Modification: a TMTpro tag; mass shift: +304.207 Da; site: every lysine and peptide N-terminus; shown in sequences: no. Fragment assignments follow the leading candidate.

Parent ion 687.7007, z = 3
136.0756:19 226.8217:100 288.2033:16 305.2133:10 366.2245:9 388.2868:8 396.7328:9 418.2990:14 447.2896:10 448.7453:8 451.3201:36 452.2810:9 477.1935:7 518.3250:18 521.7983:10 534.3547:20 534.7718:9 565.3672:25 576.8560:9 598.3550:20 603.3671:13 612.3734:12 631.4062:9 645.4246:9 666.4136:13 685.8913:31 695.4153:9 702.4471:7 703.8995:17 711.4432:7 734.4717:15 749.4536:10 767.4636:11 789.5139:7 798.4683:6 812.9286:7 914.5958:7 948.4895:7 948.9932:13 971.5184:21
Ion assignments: 451.3201 is y1+ +K, 598.3550 is y2+ +M[Oxidation], 711.4432 is y3+ +L, 798.4683 is y4+ +S, 452.2810 is b1+ +F, 565.3672 is b2+ +L, 666.4136 is b3+ +T, 767.4636 is b4+ +T, 971.5184 is b6+ +M[Oxidation]G, 534.3547 is y2-CH4SO+, 734.4717 is y4-CH4SO+, 749.4536 is b4-H2O+, 136.0756 is Y immonium, 305.2133 is tag ion
Sequences that fit:
  FLTTM[Oxidation]GYESLM[Oxidation]K (very high)
Molecular formula: C80[13C]14H151N15[15N]4O27S2; Calculated mass: 2060.0819 Da; Precursor error: -0.8 ppm; Explained intensity: 37%; Cleavages seen: 9 of 11; From protein: Porin (Bd0425, Q6MQN6); Residues: 121-132; Taxon: Bdellovibrio bacteriovorus; Residues whose order the peaks leave open: M5-G6, Y7-E8

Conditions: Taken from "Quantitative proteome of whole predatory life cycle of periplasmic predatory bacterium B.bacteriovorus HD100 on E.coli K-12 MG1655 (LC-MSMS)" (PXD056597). Material from Bdellovibrio bacteriovorus HD100 was analysed. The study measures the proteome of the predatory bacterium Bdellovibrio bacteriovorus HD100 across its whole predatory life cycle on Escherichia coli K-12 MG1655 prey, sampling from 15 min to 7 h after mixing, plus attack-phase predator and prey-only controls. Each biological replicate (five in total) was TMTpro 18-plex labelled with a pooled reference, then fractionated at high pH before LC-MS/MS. Recorded for this sample: strain: HD100 and K-12 MG1655; material: cell pellet; genotype: wild type; medium: Ca/HEPES buffer. Cleaved with trypsin. The peptides were measured on Orbitrap Fusion Lumos.